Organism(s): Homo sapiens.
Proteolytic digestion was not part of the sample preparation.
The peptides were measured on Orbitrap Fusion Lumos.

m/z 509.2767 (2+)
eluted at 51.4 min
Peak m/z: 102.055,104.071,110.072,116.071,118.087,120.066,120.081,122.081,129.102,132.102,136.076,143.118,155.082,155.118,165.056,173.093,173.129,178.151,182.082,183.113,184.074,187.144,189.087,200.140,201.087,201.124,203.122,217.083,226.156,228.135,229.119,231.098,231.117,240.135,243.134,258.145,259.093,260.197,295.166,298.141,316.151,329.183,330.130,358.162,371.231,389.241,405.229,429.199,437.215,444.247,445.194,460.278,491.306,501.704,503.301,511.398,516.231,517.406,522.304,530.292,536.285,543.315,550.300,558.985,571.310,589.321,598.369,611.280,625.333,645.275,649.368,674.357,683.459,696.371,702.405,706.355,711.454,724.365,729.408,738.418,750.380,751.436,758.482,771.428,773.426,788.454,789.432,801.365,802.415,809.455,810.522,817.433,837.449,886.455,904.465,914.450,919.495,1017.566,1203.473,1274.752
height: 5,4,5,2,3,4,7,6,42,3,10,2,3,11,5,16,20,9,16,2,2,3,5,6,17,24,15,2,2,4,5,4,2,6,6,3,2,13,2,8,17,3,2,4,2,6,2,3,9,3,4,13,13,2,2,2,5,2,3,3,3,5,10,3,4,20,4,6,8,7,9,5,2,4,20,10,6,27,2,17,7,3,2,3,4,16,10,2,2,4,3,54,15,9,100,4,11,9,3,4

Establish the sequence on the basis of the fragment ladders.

Precursor (2+) at m/z 509.2767: neutral mass 1016.539 Da.

y ions, from the C-terminus, starting at water plus a proton (19.018):
y1 132.102: +113.084 = L/I
y2 260.197: +128.095 = K
y3 389.241: +129.044 = E
y4 460.278: +71.037 = A
y5 589.321: +129.043 = E
y6 702.405: +113.084 = L/I
y7 817.433: +115.028 = D
y8 904.465: +87.032 = S
Subtract the last y ion from the whole peptide (MH+): 113.08 = L/I

With a proton (1.007) as the starting point, the b ladder from the N-terminus reads:
b2 201.124: +200.117 = a gap that may be L/I + S, or T + V (this step gives no order)
b3 316.151: +115.027 = D
b? 886.455: +570.304 = a gap of unknown composition
Mass difference, last b ion to MH+ minus H2O: 113.08 = L/I

The peptide that matches is LSDLEAEKL, with a calculated mass of 1016.539 Da. The steps do not tell L from I, so the letters chosen there are not shown by the ladders.

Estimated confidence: 99%
Fragment assignments: 904.465 y8, 817.433 y7, 201.124 b2, 589.321 y5, 702.405 y6, 173.129 a2, 316.151 b3, 460.278 y4, 260.197 y2, 886.455 b8, 298.141 b3-H2O, 389.241 y3, 102.055 Imm-E, 571.310 y5-H2O, 358.162 int(DLE), 445.194 int(SDLE), 329.183 int(AEK), 132.102 y1, 429.199 int(DLEA), 295.166 y5^2+, 371.231 y3-H2O, 183.113 b2-H2O, 330.130 int(EAE)